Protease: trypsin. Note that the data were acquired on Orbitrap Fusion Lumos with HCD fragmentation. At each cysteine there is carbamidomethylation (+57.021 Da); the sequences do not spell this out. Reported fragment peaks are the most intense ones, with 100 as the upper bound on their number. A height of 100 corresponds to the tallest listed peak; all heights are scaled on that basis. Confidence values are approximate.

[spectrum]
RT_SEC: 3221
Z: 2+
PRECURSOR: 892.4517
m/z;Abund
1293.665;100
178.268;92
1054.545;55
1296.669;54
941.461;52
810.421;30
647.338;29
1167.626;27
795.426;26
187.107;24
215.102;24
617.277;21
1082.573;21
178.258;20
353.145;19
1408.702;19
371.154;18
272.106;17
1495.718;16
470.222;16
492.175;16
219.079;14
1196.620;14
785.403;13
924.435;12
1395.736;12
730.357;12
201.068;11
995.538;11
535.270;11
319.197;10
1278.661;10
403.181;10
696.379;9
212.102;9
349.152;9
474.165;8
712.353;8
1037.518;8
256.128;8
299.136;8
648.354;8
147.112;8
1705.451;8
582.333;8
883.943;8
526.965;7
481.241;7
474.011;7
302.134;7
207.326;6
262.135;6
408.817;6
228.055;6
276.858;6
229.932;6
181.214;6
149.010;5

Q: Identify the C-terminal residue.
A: Lysine, symbol K.

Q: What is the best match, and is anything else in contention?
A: DVSSVELLMNNHQGIK, 99%

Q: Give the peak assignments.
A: y1 = 147.112, y5 = 582.333, y6 = 696.379, y7 = 810.421, y8 = 941.461, y9 = 1054.545, y10 = 1167.626, y11 = 1296.669, y12 = 1395.736, y14^2 = 785.403, b2 = 215.102, b3 = 302.134, b6 = 617.277, b7 = 730.357, y8-NH3 = 924.435, y9-NH3 = 1037.518, y11-H2O = 1278.661, b4-H2O = 371.154, b5-H2O = 470.222, b7-H2O = 712.353, a2 = 187.107, parent-NH3^2 = 883.943, internal SSVE = 403.181
Probable second peptide in the scan: MSASDPNSSIFLTDTAK, charge 2, m/z 892.92; its peaks: b2 = 219.079, y3 = 319.197, b5 = 492.175, y5 = 535.270, y6 = 648.354, y7 = 795.426, y9 = 995.538, y10 = 1082.573, y12 = 1293.665, y14 = 1495.718